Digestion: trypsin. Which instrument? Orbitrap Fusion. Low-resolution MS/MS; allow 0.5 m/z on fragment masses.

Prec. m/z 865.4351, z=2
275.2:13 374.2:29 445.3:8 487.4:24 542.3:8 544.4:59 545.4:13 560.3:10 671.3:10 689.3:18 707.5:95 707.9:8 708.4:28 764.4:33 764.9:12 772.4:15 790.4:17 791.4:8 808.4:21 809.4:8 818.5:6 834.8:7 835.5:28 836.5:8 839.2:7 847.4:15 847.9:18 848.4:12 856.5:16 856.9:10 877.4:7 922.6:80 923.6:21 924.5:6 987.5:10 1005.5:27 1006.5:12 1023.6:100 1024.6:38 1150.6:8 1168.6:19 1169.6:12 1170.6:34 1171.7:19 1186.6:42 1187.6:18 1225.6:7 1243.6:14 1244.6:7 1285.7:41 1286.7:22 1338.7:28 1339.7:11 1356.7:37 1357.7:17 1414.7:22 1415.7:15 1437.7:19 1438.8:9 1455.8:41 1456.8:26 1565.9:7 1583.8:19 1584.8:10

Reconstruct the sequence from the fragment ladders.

The precursor sits at m/z 865.4351 with charge 2+, so the neutral mass is 1728.856 Da.

y series, read from the C-terminus, starting from water plus a proton (19.018):
y2 275.2: +256.2 = perhaps K/Q + K/Q
y3 374.2: +99.0 = V
y4 487.4: +113.2 = L/I
y5 544.4: +57.0 = G
y6 707.5: +163.1 = Y
y7 835.5: +128.0 = K/Q
y8 922.6: +87.1 = S
y9 1023.6: +101.0 = T
y10 1170.6: +147.0 = F
y11 1285.7: +115.1 = D
y12 1414.7: +129.0 = E
From the final y ion to the whole peptide (MH+): 315.2 = tentatively E + W, order unknown

The b ions, taken from the N-terminus, build up from a proton (1.007):
b(n) 445.3: +444.3 = a gap that this step does not resolve
b(n) 560.3: +115.0 = D
b(n) 808.4: +248.1 = tentatively F + T, or M(+15.99) + T, order unknown
b(n) 1186.6: +378.2 = a gap that this step does not resolve
b(n) 1243.6: +57.0 = G
b(n) 1356.7: +113.1 = L/I
b(n) 1455.8: +99.1 = V
b(n) 1583.8: +128.0 = K/Q
What is left from the last b ion to MH+ less water: 128.1 = K/Q

So far the sequence reads [gap 315.2]EDFTS(K/Q)YGLV(K/Q)(K/Q), with masses in place of the unread parts. L stands for leucine or isoleucine, which have the same mass.

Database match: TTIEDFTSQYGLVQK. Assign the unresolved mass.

TTI weighs 315.179, for the gap of 315.2.
Total: 1728.857 Da calculated, 1728.856 Da from the precursor.

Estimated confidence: 99%
Ions assigned: 275.2 = y2, 374.2 = y3, 487.4 = y4, 544.4 = y5, 707.5 = y6, 835.5 = y7, 922.6 = y8, 1023.6 = y9, 1170.6 = y10, 1285.7 = y11, 1414.7 = y12, 707.9 = y12++, 764.4 = y13++, 445.3 = b4, 560.3 = b5, 808.4 = b7, 1186.6 = b10, 1243.6 = b11, 1356.7 = b12, 1455.8 = b13, 1583.8 = b14, 818.5 = y7-NH3, 542.3 = b5-H2O, 689.3 = b6-H2O, 790.4 = b7-H2O, 877.4 = b8-H2O, 1005.5 = b9-H2O, 1168.6 = b10-H2O, 1225.6 = b11-H2O, 1338.7 = b12-H2O, 1437.7 = b13-H2O, 1565.9 = b14-H2O, 856.5 = p-H2O++, 545.4 = y5 13C, 791.4 = b7-H2O 13C, 809.4 = b7 13C, 836.5 = y7 13C, 923.6 = y8 13C, 1024.6 = y9 13C, 1171.7 = y10 13C, 1187.6 = b10 13C, 1244.6 = b11 13C, 1286.7 = y11 13C, 1357.7 = b12 13C, 1415.7 = y12 13C, 1438.8 = b13-H2O 13C, 1456.8 = b13 13C, 1584.8 = b14 13C